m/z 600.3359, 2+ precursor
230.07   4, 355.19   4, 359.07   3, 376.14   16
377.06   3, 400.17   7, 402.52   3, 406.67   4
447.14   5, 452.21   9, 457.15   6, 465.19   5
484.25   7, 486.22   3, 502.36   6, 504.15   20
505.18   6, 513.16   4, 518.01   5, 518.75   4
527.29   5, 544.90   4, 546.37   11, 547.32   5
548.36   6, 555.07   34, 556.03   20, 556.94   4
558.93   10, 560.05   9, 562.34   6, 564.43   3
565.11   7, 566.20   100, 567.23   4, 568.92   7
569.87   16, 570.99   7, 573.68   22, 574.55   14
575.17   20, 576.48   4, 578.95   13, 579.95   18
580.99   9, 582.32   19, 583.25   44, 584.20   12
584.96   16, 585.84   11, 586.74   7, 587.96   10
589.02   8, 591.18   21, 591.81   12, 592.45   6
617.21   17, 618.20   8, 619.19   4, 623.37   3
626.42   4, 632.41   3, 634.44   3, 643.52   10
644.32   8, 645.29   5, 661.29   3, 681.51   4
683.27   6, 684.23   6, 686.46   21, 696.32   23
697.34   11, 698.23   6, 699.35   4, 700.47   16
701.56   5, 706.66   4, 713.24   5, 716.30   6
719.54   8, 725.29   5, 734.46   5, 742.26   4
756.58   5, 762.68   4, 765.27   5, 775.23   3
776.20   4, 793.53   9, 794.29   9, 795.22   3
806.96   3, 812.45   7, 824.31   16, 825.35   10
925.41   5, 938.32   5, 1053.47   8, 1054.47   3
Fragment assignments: 376.14 [y4], 504.15 [y5], 617.21 [y6], 716.30 [y7], 355.19 [b3], 484.25 [b4], 583.25 [b5], 696.32 [b6], 824.31 [b7], 925.41 [b8], 1053.47 [b9], 359.07 [y4-NH3], 486.22 [y5-H2O], 566.20 [b5-NH3], 591.18 [p-H2O^2], 377.06 [y4 isotope], 505.18 [y5 isotope], 567.23 [b5-NH3 isotope], 584.20 [b5 isotope], 618.20 [y6 isotope], 697.34 [b6 isotope], 825.35 [b7 isotope]
ID: (+57.02)-AILEVLQTQGA
Confidence in the match: 75%
Neutral mass: 1198.657 Da

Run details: The sample: material: liver. Digest: trypsin. Fragmentation type: CID. Expect fragment mass errors of up to 0.5 m/z.